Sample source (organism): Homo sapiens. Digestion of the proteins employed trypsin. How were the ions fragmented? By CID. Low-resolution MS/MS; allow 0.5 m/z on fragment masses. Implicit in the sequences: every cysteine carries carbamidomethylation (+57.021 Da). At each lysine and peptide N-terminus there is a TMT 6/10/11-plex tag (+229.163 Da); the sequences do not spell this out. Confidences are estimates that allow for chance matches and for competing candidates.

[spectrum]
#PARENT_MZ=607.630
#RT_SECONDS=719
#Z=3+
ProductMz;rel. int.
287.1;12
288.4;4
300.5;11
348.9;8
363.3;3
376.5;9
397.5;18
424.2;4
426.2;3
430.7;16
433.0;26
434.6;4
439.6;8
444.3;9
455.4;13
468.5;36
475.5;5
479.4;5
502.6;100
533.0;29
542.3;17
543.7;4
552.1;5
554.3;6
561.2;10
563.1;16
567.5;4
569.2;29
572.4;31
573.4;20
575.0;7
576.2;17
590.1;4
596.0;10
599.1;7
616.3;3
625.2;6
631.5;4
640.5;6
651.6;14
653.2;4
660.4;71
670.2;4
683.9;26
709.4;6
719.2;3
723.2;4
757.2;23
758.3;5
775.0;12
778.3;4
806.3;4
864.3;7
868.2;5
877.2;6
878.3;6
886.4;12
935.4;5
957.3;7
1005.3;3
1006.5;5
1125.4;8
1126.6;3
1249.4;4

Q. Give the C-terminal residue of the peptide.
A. Arginine, symbol R.

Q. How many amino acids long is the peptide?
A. It contains 15 residues.

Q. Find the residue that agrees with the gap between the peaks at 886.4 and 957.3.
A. The difference is 70.9, which corresponds to alanine (A), residue mass 71.0.

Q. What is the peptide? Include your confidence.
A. {"GSQPPPAAESQSS(+79.97)LR": "strong", "GSQPPPAAESQS(+79.97)SLR": "very weak"}

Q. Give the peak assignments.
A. {"b1": 287.1, "y2": 288.4, "b4 2+": 300.5, "b6 2+": 397.5, "y8-H3PO4 2+": 430.7, "b7 2+": 433.0, "y3": 455.4, "b8 2+": 468.5, "y8 2+": 479.4, "b3": 502.6, "b9 2+": 533.0, "y4": 542.3, "y11-H3PO4 2+ or y10 2+": 563.1, "y5-H3PO4": 572.4, "b10 2+": 576.2, "b11 2+": 640.5, "y12-H2O 2+": 651.6, "y12 2+": 660.4, "b12 2+": 683.9, "y14-H3PO4 2+": 719.2, "y6": 757.2, "y6 M+1": 758.3, "b14-H3PO4 2+": 775.0, "y7": 886.4, "b8": 935.4, "y8": 957.3, "y10": 1125.4, "y10 M+1": 1126.6}

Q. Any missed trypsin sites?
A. No missed sites.

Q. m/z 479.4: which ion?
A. The peak at m/z 479.4 is assigned to y8 2+, which represents the last 8 residues (AESQSSLR), charge 2+.

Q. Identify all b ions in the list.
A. b1, b3, b4, b6, b7, b8, b9, b10, b11 and b12.

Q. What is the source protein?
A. Band 4.1-like protein 2 (EPB41L2, O43491), residues 46 to 60.